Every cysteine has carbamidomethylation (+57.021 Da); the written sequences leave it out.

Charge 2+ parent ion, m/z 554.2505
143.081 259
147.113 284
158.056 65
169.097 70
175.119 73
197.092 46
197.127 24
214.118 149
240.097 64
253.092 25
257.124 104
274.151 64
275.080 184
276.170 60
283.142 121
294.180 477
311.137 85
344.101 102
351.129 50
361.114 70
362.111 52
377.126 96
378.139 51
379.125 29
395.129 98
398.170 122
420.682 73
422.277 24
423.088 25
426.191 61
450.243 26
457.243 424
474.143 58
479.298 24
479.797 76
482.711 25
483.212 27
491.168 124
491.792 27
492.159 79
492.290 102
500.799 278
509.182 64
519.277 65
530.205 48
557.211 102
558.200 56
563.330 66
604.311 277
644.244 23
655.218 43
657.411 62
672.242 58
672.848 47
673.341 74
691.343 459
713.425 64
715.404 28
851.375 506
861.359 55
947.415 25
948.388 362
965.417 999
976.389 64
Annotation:
mz,ion
147.113,y1
294.180,y2
457.243,y3
604.311,y4
691.343,y5
851.375,y6
426.191,y6²⁺
965.417,y7
483.212,y7²⁺
143.081,b1
257.124,b2
276.170,y2-H2O
947.415,y7-H2O
948.388,y7-NH3
240.097,b2-NH3
275.080,internal NC
283.142,internal FY-CO
311.137,internal FY
344.101,internal NCS-H2O
362.111,internal NCS
398.170,internal SFY
509.182,internal NCSF
558.200,internal CSFY
Best candidate: (carb)-VNCSFYFK (prob. 99%)
Chemical formula: C51H70N12O14S; Calculated mass: 1106.4855 Da; Precursor mass error: +0.8 ppm; Matched intensity: 66%; Backbone bonds with an ion: 7 of 7; Order taken from the database: none

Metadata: The sample was sourced from Homo sapiens. Sample details: strain: NB4; material: cells; medium: RPMI-1640; method: label-free nanoLC-MS/MS, Q Exactive, Top10 HCD. Peptides were produced with trypsin as the protease. Fragmentation technique: HCD.